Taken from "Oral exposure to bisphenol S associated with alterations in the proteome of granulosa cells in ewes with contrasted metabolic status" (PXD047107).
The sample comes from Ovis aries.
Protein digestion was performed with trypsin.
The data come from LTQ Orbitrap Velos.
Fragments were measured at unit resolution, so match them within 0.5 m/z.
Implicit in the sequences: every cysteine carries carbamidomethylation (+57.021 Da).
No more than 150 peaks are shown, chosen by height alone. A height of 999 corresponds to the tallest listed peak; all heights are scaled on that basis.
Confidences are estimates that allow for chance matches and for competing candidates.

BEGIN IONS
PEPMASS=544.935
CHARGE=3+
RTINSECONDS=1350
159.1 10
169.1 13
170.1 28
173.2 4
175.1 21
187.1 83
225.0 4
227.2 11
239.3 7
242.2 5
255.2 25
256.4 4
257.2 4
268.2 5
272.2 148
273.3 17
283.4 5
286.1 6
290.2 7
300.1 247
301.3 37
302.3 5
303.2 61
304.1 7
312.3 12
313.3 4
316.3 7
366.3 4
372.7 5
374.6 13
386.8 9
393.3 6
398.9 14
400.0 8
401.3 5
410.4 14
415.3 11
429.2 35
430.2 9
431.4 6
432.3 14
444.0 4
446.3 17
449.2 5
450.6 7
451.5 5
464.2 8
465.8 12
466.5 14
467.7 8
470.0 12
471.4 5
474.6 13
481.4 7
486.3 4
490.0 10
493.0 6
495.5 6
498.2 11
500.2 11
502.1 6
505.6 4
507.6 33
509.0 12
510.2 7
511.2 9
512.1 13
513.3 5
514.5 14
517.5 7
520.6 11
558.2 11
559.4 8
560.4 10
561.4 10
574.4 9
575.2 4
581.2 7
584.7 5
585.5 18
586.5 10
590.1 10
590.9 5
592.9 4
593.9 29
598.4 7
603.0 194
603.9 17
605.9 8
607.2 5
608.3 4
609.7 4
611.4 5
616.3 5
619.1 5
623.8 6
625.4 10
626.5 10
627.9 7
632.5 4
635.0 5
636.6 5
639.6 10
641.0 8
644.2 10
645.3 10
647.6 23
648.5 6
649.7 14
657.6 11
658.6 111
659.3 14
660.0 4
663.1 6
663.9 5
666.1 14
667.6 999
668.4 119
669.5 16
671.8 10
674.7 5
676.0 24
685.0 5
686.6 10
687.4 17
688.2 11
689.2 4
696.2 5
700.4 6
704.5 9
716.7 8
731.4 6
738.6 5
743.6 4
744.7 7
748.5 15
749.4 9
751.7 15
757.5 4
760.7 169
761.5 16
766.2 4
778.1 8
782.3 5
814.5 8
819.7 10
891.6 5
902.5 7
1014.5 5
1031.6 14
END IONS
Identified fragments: 175.1 -> y1 +R, 303.2 -> y2 +Q, 647.6 -> y5 +SKE, 603.0 -> y10(2+), 667.6 -> y11(2+) +E, 760.7 -> y12(2+) +W, 507.6 -> y12(3+), 300.1 -> b2 +LW, 429.2 -> b3 +E, 593.9 -> y10-H2O(2+), 658.6 -> y11-H2O(2+), 272.2 -> a2, 430.2 -> b3 iso1, 648.5 -> y5 iso1
Proposed peptide: LWEEQQATSKEQR
Match probability: 0.99
Not ruled out: none found
Modifications: none; Matched intensity: 60%; Backbone bonds with an ion: 6 of 12; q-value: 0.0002; Order taken from the database: E4-T8, S9-E11